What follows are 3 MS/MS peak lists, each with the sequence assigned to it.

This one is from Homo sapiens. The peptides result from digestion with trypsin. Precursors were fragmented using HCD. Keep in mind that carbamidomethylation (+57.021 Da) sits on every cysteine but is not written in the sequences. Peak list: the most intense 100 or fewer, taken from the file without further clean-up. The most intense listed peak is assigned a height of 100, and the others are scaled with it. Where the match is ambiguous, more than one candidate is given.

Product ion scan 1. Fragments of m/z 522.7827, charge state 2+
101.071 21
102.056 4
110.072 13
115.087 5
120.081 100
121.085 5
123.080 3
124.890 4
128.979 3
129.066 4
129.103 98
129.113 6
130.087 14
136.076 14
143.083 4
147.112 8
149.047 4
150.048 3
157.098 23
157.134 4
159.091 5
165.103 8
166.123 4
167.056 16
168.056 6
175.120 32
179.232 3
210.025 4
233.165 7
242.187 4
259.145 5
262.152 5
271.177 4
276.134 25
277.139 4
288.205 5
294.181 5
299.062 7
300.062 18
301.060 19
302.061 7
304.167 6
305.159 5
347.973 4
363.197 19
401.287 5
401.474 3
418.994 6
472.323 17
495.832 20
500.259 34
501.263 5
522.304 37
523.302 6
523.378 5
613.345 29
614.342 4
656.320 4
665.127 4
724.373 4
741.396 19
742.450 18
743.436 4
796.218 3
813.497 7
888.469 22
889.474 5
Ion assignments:
175.120	y(1) +R
262.152	y(2) +S
363.197	y(3) +T
500.259	y(4) +H
613.345	y(5) +I
741.396	y(6) +Q
888.469	y(7) +F
157.098	b(1) +[Carbamyl]-I
304.167	b(2) +F
724.373	y(6)-NH3
129.103	a(1)
276.134	internal FQ
101.071	imm. Q
110.072	imm. H
120.081	imm. F
129.113	imm. R
121.085	imm. F M+1
277.139	internal FQ M+1
501.263	y(4) M+1
889.474	y(7) M+1
Possible identities: {"[Carbamyl]-IFQIHTSR": "secure"}
PTMs: carbamylation on the N-terminus
Error: -0.4 ppm
Explained intensity: 57%

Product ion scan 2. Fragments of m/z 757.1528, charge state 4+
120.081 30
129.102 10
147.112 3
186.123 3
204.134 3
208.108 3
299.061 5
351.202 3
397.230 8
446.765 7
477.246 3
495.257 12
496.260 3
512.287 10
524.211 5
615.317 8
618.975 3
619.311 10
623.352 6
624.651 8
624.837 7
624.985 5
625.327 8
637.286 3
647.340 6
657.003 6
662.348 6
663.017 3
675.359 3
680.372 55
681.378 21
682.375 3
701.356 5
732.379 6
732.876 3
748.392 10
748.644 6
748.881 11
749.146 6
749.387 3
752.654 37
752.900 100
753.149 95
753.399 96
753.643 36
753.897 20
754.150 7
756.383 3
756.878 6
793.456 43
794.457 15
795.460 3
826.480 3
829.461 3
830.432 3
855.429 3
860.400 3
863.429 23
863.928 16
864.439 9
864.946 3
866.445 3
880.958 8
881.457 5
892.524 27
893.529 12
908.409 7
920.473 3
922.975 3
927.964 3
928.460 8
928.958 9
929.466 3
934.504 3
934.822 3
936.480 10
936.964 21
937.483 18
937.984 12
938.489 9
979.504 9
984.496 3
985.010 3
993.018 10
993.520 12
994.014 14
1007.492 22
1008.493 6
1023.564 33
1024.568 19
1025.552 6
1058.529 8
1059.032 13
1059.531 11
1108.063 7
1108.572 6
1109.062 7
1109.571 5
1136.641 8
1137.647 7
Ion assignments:
147.112	y(1) +K
204.134	y(2) +G
351.202	y(3) +F
495.257	y(5) +GS
623.352	y(6) +K
680.372	y(7) +G
793.456	y(8) +L
397.230	y(8) 2+
892.524	y(9) +V
446.765	y(9) 2+
1023.564	y(10) +M
512.287	y(10) 2+
1136.641	y(11) +L
830.432	y(15) 2+
880.958	y(16) 2+ +T
625.327	y(17) 3+ +L
129.102	y(1)-H2O
186.123	y(2)-H2O
477.246	y(5)-H2O
208.108	b(2)-H2O
524.211	b(5)-NH3
637.286	b(6)-NH3
1007.492	b(9)-NH3
624.837	b(11)-NH3 2+
675.359	b(12)-NH3 2+
732.379	b(13)-H2O 2+
863.429	b(15)-NH3 2+
936.480	b(16)-H2O 2+
936.964	b(16)-NH3 2+
993.018	b(17)-H2O 2+
1058.529	b(18)-H2O 2+
1059.032	b(18)-NH3 2+
1108.063	b(19)-H2O 2+
752.654	p-H2O 4+
752.900	p-NH3 4+
120.081	imm. F
496.260	y(5) M+1
681.378	y(7) M+1
682.375	y(7) M+2
732.876	b(13)-H2O 2+ M+1
753.149	p-NH3 4+ M+1
753.399	p-NH3 4+ M+2
794.457	y(8) M+1
795.460	y(8) M+2
863.928	b(15)-NH3 2+ M+1
881.457	y(16) 2+ M+1
893.529	y(9) M+1
993.520	b(17)-H2O 2+ M+1
994.014	b(17)-H2O 2+ M+2
1008.493	b(9)-NH3 M+1
1024.568	y(10) M+1
1059.531	b(18)-NH3 2+ M+1
1108.572	b(19)-H2O 2+ M+1
1137.647	y(11) M+1
Possible identities: {"QPSNNLDRVKLTDFNFLMVLGKGSFGK": "secure"}
PTMs: none
Error: -1.1 ppm
Explained intensity: 74%

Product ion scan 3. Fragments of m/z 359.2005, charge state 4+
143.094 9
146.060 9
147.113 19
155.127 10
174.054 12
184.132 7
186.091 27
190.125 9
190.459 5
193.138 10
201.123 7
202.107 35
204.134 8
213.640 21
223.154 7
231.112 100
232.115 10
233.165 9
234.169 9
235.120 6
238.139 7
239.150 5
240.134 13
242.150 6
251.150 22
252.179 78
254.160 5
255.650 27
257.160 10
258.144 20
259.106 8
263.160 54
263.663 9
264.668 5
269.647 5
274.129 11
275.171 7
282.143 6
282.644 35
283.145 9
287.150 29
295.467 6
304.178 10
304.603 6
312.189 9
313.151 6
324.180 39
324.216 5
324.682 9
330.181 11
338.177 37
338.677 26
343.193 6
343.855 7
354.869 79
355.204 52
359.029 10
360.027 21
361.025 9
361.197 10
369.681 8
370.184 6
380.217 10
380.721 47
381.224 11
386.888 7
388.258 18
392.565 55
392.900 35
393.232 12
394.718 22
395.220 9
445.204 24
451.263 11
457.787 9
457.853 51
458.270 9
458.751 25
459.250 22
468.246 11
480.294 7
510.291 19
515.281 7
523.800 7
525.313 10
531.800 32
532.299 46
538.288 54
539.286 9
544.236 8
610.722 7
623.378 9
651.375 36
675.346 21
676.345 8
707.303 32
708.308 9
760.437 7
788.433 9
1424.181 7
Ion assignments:
147.113	y(1) +K
275.171	y(2) +Q
388.258	y(3) +I
525.313	y(4) +H
263.160	y(4) 2+
380.217	y(6) 2+ +PH
458.270	y(7) 2+ +R
531.800	y(8) 2+ +F
354.869	y(8) 3+
392.565	y(9) 3+ +L
259.106	b(2) +[Gln->pyro-Glu]-QF
257.160	y(2)-H2O
258.144	y(2)-NH3
231.112	a(2)
538.288	internal FRPH
232.115	a(2) M+1
263.663	y(4) 2+ M+1
355.204	y(8) 3+ M+1
392.900	y(9) 3+ M+1
393.232	y(9) 3+ M+2
Possible identities: {"[Gln->pyro-Glu]-QFLFRPHHIQK": "secure"}
PTMs: cyclisation to pyroglutamate on the N-terminus
Error: +0.1 ppm
Explained intensity: 33%